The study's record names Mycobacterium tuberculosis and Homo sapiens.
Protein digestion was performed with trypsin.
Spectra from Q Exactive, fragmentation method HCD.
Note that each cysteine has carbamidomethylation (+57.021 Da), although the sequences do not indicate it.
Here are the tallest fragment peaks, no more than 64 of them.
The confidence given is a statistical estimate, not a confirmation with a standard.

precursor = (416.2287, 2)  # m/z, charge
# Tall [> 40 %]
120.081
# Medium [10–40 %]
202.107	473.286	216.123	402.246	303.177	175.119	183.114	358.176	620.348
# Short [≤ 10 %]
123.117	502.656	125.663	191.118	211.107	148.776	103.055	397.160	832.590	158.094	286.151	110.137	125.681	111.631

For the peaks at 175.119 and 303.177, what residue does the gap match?
A difference of 128.058 is observed; it matches glutamine (Q), residue mass 128.059.

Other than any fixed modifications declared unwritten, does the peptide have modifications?
No, nothing to report.

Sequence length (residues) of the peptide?
Length: 7 residues.

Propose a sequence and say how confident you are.
MQVAVQR (prob. 0.98)

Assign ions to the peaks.
158.094 y1-17, 175.119 y1, 286.151 y2-17, 303.177 y2, 402.246 y3, 473.286 y4

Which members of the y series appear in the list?
y1, y2, y3 and y4.

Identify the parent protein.
Uncharacterized protein (ERS007739_01038, A0A916L966, Mycobacterium tuberculosis), residues 1 to 7.

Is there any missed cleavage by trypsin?
No site was missed.

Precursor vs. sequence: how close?
m/z calculated: 416.2289. Resulting error: -0.5 ppm.